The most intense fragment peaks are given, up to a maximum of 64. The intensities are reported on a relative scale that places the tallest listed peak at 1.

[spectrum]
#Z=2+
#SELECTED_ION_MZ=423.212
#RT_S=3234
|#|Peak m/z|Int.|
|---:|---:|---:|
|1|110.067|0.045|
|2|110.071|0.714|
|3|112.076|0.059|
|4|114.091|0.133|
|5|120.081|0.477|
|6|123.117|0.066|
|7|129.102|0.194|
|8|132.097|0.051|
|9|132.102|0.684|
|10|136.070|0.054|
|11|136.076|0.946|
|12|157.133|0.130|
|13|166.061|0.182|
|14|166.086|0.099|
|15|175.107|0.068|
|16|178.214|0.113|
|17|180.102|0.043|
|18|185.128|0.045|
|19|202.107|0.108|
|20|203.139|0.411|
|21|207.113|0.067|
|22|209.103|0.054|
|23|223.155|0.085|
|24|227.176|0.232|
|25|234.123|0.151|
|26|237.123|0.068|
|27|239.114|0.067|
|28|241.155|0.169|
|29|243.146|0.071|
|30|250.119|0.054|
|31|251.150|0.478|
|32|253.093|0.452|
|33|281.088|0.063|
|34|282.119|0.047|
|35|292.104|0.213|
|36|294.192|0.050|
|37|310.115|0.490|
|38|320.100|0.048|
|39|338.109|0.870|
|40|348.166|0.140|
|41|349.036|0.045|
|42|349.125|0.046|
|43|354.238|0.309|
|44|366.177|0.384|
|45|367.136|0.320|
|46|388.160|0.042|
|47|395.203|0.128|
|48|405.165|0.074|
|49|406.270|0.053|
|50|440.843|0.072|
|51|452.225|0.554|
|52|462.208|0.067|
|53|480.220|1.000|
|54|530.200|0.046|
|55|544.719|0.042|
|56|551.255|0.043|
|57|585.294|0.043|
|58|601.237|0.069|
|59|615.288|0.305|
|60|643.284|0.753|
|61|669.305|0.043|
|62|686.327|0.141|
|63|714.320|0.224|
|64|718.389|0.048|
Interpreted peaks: 132.102 (y1 +I), 203.139 (y2 +A), 253.093 (b2 +HD), 310.115 (b3 +G), 367.136 (b4 +G), 480.220 (b5 +I), 643.284 (b6 +Y), 714.320 (b7 +A), 114.091 (y1-H2O), 185.128 (y2-H2O), 292.104 (b3-H2O), 349.125 (b4-H2O), 462.208 (b5-H2O), 282.119 (a3), 452.225 (a5), 615.288 (a6), 686.327 (a7), 110.071 (immonium H), 136.076 (immonium Y)
Likeliest peptide: HDGGIYAI 99%
Explained intensity: 57%
Backbone bonds with an ion: 6 of 7
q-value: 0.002
Source protein: WD repeat-containing protein 1 (WDR1, O75083)
Neutral mass: 844.409 Da

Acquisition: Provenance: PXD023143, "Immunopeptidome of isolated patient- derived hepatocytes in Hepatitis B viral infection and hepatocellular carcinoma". Sample origin: Homo sapiens. Sample conditions: extract: HLA-I bound peptides (immunoprecipitation). The workflow contained no protease digestion step. Fragmentation by HCD; spectra measured on Orbitrap Fusion Lumos.